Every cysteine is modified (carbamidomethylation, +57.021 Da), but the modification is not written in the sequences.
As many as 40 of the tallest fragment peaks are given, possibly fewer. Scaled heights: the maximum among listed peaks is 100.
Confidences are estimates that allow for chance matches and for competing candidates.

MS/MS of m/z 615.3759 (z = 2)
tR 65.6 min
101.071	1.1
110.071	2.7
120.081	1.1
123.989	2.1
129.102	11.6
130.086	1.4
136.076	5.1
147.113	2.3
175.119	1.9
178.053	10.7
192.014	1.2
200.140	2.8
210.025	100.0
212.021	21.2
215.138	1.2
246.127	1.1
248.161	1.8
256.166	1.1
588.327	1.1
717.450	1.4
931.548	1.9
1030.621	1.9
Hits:
1) AKVDVGSVIITK - 90%
Mods: none; Precursor error: -1.5 ppm; Matched intensity: 14%; Bonds covered: 5 of 11; Observed mass: 1228.737 Da; Order taken from the database: A1-K2, D4-V5, G6-I10
Marked peaks:
101.071	1.1 (none)
110.071	2.7 (none)
120.081	1.1 (none)
123.989	2.1 (none)
129.102	11.6 (y1-18)
130.086	1.4 (y1-17)
136.076	5.1 (none)
147.113	2.3 (y1)
175.119	1.9 (none)
178.053	10.7 (none)
192.014	1.2 (none)
200.140	2.8 (b2)
210.025	100.0 (none)
212.021	21.2 (none)
215.138	1.2 (none)
246.127	1.1 (none)
248.161	1.8 (y2)
256.166	1.1 (none)
588.327	1.1 (none)
717.450	1.4 (y7)
931.548	1.9 (y9)
1030.621	1.9 (y10)

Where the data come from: Organism(s): Dreissena rostriformis bugensis. Conditions of this sample: material: digestive gland. Enzymatic digestion was performed using trypsin. Tandem mass spectra were obtained on Q Exactive HF-X.